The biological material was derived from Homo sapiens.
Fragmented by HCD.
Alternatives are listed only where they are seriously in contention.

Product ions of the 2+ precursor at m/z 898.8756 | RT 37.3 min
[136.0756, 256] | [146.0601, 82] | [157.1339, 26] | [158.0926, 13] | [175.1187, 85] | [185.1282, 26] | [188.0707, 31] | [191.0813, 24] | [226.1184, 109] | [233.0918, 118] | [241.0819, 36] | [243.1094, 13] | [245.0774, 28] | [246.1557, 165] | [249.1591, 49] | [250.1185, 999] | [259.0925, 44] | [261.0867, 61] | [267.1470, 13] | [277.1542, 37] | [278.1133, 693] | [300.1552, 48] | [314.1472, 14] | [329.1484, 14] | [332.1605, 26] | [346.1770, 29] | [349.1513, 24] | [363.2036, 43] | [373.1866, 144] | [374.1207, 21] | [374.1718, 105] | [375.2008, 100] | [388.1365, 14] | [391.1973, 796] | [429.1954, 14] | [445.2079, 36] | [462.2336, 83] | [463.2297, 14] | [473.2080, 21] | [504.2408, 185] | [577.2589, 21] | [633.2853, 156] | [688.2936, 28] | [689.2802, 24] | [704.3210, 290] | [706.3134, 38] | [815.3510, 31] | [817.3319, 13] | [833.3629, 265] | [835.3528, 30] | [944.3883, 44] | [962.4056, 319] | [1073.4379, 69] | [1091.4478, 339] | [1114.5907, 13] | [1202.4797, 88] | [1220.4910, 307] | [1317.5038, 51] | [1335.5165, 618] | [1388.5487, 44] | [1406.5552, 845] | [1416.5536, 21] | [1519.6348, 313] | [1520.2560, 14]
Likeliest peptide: NYLADEEEEAEEEAR
Reliability: almost certain
Molecular formula: C73H109N19O34; Monoisotopic mass: 1795.7384 Da; Share of listed intensity explained: 93%; Source protein: Protein ATP1B4 (ATP1B4, Q9UN42); Protein positions: 30-44; Stretches of unproven order: N1-Y2
Marked peaks: a2 = 250.12 | y12 = 1406.56 | b3 = 391.20 | b2 = 278.11 | y11 = 1335.52 | y9 = 1091.45 | y8 = 962.41 | y13 = 1519.63 | y10 = 1220.49 | y6 = 704.32 | y7 = 833.36 | Imm-Y = 136.08 | y4 = 504.24 | y2 = 246.16 | y5 = 633.29 | b3-H2O = 373.19 | b3-NH3 = 374.17 | y3 = 375.20 | y10-H2O = 1202.48 | y1 = 175.12 | b4 = 462.23 | y9-H2O = 1073.44 | b2-NH3 = 261.09 | y11-H2O = 1317.50 | YL-CO internal = 249.16 | LAD internal = 300.16 | y8-H2O = 944.39 | EE internal = 259.09 | y12-H2O = 1388.55 | a3 = 363.20 | YL internal = 277.15 | b4-NH3 = 445.21 | EE-H2O internal = 241.08 | y7-H2O = 815.35 | b7 = 835.35 | DE internal = 245.08 | b6-H2O = 688.29 | LA-CO internal = 157.13 | LA internal = 185.13 | b6-NH3 = 689.28 | b5 = 577.26 | DEE internal = 374.12 | EEE internal = 388.14 | LADE internal = 429.20 | b7-H2O = 817.33 | y1-NH3 = 158.09